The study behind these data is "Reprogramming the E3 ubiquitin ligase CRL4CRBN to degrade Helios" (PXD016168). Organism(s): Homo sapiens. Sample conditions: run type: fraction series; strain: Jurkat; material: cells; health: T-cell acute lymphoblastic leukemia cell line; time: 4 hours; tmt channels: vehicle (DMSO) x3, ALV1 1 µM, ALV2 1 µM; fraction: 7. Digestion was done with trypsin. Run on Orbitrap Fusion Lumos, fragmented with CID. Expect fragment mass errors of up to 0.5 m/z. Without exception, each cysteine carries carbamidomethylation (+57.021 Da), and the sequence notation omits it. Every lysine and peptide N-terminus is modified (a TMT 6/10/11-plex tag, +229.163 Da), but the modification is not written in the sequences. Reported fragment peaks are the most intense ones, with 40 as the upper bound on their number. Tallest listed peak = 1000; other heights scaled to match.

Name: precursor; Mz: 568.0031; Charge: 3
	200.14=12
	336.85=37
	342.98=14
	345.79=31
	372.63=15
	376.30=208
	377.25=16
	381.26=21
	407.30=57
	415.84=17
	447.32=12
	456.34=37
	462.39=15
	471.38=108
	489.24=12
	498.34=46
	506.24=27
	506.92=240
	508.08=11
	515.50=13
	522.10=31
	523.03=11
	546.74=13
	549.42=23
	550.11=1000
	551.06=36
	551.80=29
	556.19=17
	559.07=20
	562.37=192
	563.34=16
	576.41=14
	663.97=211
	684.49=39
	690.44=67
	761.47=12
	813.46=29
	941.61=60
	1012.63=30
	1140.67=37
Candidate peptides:
1) ILLDEQAQWK (prob. 0.99)
Modifications: only the fixed ones
Monoisotopic mass: 1700.9867 Da
Precursor error: +0.5 ppm
Intensity explained: 50%
Backbone bonds with an ion: 7 of 9
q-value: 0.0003
Organism: Homo sapiens
Interpreted peaks: 376.30 = y1; 562.37 = y2; 690.44 = y3; 345.79 = y3++; 761.47 = y4; 381.26 = y4++; 456.34 = b2; 684.49 = b4; 813.46 = b5; 407.30 = b5++; 941.61 = b6; 471.38 = b6++; 1012.63 = b7; 506.92 = b7++; 1140.67 = b8; 663.97 = b9++; 377.25 = y1 isotope; 563.34 = y2 isotope